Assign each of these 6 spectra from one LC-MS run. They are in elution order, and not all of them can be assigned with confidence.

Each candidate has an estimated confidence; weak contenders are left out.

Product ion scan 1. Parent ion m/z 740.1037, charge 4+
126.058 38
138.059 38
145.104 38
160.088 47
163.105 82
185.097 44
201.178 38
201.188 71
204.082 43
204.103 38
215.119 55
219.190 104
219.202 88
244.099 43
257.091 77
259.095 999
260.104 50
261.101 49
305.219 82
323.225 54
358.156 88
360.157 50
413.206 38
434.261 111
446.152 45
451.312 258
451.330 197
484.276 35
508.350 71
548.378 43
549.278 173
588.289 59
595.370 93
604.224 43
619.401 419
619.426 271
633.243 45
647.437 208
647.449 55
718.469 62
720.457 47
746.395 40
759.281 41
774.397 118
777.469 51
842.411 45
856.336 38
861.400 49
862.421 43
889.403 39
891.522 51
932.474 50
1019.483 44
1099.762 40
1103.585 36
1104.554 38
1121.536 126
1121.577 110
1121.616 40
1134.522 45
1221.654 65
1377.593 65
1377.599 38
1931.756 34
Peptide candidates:
* [+304.2054]-EN[+0.9840]GPASASDQDVAMTDAC[+57.0215]NAPVK[+304.2054]: highly likely
Precursor mass error: -5.0 ppm
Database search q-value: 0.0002
Residues the ladder does not order: G3-A5, S6-A7, Q10-D11, V12-N19, P21-V22
Assignments:
434.261,b(1)
446.152,int(SDQD)
451.312,y(1)
549.278,b(2)
588.289,b(3)-H2O
647.437,y(3)
718.469,y(4)
746.395,a(5)
774.397,b(5)
932.474,b(7)
1019.483,b(8)
1134.522,b(9)
1377.599,b(11)

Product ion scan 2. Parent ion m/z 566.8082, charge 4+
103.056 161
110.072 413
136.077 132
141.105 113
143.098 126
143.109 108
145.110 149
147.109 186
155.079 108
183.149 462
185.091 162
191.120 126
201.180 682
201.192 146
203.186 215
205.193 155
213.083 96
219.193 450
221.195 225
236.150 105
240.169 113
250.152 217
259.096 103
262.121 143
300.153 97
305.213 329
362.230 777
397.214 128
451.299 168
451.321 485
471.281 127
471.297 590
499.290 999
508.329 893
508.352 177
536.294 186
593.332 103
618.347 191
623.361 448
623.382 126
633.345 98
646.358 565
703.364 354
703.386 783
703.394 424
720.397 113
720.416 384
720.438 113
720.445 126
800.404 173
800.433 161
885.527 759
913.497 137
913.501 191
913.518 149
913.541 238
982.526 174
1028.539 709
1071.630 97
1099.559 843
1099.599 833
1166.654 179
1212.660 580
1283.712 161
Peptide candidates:
* [+304.2054]-GHFGPIN[+0.9840]ALAFNPDGK[+304.2054]: highly likely
Precursor mass error: -7.7 ppm
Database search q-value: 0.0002
Protein match: Eukaryotic translation initiation factor 3 subunit I (Ahy_B03g061977, A0A444ZSN4)
Residues: 286-301
Taxon: Arachis hypogaea
Residues the ladder does not order: F11-N12, D14-G15
Assignments:
110.072,Imm-H
250.152,b(2)++
300.153,int(IN[+0.9840]A)
305.213,cleaved tag
362.230,b(1)
451.321,y(1)
471.297,a(2)
499.290,b(2)
623.361,y(3)
633.345,b(10)-H2O++
646.358,b(3)
703.386,b(4)
703.394,y(4)-NH3
720.416,y(4)
800.433,b(5)
885.527,a(6)
913.518,b(6)
1028.539,b(7)
1099.599,b(8)
1212.660,b(9)
1283.712,b(10)

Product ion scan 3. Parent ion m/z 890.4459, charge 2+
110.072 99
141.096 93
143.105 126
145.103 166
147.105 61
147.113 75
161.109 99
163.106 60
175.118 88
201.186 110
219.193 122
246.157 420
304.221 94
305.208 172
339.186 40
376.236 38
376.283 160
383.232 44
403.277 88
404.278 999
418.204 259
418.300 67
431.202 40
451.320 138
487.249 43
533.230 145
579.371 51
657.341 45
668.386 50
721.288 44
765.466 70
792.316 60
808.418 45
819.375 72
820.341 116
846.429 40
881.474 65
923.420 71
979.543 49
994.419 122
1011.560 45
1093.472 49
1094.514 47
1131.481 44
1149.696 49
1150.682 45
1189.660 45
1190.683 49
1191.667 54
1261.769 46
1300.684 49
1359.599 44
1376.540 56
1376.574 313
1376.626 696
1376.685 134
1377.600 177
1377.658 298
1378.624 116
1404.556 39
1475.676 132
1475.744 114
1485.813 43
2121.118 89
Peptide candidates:
* [+304.2054]-VPSVVAMAGMN[+0.9840]GDAR: almost certain
Precursor mass error: -10.6 ppm
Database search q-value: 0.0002
Residues the ladder does not order: P2-V4, A6-M7, G9-M10, G12-D13
Assignments:
175.118,y(1)
246.157,y(2)
376.283,a(1)
404.278,b(1)
418.204,y(4)
533.230,y(5)
721.288,y(7)
792.316,y(8)
994.419,y(10)
1093.472,y(11)
1359.599,y(14)-NH3
1376.626,y(14)

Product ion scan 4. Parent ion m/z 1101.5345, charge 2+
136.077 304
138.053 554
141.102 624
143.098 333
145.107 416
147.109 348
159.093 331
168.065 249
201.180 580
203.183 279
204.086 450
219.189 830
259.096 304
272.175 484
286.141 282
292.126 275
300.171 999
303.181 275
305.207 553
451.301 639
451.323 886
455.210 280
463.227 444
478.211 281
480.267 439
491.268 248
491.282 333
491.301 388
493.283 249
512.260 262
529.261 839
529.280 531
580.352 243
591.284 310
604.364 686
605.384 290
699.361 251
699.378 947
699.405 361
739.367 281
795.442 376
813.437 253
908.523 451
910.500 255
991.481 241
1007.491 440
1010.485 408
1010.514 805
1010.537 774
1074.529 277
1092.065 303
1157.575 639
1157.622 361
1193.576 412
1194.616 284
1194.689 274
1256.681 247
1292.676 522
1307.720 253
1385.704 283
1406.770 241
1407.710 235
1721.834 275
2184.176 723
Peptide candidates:
* IWYQPEEVFPVDGIPEQR: almost certain
Precursor mass error: -11.3 ppm
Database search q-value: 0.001
Residues the ladder does not order: I1-W2, P5-E6, P10-D12, G13-I14, P15-E16, Q17-R18
Assignments:
136.077,Imm-Y
159.093,Imm-W
272.175,a(2)
286.141,int(DGI)
300.171,b(2)
303.181,y(2)
455.210,int(PEEV)
463.227,b(3)
478.211,int(WYQ)
529.280,y(4)
591.284,b(4)
699.378,y(6)
1010.537,y(9)
1157.575,y(10)
1256.681,y(11)
1385.704,y(12)
1721.834,y(15)-H2O

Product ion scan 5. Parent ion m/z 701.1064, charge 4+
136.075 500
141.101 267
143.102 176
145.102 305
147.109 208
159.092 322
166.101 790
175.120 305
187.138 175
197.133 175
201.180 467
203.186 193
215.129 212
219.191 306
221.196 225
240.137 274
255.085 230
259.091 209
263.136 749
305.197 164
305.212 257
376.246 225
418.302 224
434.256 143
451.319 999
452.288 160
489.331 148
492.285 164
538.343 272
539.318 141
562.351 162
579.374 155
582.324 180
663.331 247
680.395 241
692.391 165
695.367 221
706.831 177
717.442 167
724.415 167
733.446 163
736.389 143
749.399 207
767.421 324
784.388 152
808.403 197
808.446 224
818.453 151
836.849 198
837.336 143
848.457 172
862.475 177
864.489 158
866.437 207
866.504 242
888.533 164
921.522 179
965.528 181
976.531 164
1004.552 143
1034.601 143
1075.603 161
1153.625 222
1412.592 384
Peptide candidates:
* [+304.2054]-MASVDIIPAALWN[+0.9840]DMENSSK[+304.2054]: less likely
* [+304.2054]-MASVDIIPAALWNDMENSSK[+304.2054] with an M+1 precursor: less likely
* [+304.2054]-MASVDIIPAALWNDMEN[+0.9840]SSK[+304.2054]: less likely
* [+304.2054]-LMSPPPQQTSLSC[+57.0215]EM[+15.9949]QSQK[+304.2054]: less likely
Assignments (best match):
159.092,Imm-W
305.212,cleaved tag
451.319,y(1)
538.343,y(2)
808.403,b(5)
1034.601,b(7)

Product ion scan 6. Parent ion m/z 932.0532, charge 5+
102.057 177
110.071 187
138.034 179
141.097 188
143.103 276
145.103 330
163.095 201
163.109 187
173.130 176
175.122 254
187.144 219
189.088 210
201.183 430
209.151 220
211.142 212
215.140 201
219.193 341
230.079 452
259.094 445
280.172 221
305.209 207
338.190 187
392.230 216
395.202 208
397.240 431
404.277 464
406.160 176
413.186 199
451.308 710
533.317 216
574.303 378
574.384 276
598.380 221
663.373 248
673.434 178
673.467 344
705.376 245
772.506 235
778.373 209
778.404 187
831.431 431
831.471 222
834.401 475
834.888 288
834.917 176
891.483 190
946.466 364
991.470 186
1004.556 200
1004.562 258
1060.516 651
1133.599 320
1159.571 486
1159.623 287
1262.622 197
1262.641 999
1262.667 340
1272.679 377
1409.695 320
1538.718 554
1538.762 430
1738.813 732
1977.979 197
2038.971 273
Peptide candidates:
* [+304.2054]-SRDDLLEEFEEAAN[+0.9840]GGVQSLTLGALDNSFLVNDTGVHVYR: more likely than not
Assignments:
110.071,Imm-H
175.122,y(1)
187.144,int(LT-CO)
215.140,int(LT)
305.209,cleaved tag
395.202,int(TGVH)
406.160,int(EEF)
574.303,y(4)
663.373,b(3)
705.376,b(9)++
778.404,b(4)
831.431,y(7)
834.401,b(11)++
891.483,b(5)
946.466,y(8)
991.470,b(15)++
1004.562,b(6)
1060.516,y(9)
1133.599,b(7)
1159.571,y(10)
1262.641,b(8)
1272.679,y(11)
1409.695,b(9)
1538.762,b(10)
1738.813,b(12)
2038.971,b(16)

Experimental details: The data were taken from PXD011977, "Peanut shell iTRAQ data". The sample was sourced from Arachis hypogaea. Sample conditions: run type: fraction series; material: shell; extract: high-pH reversed-phase peptide fraction; itraq channels: mixed treatment conditions. Digestion: trypsin. The instrument used was TripleTOF 5600.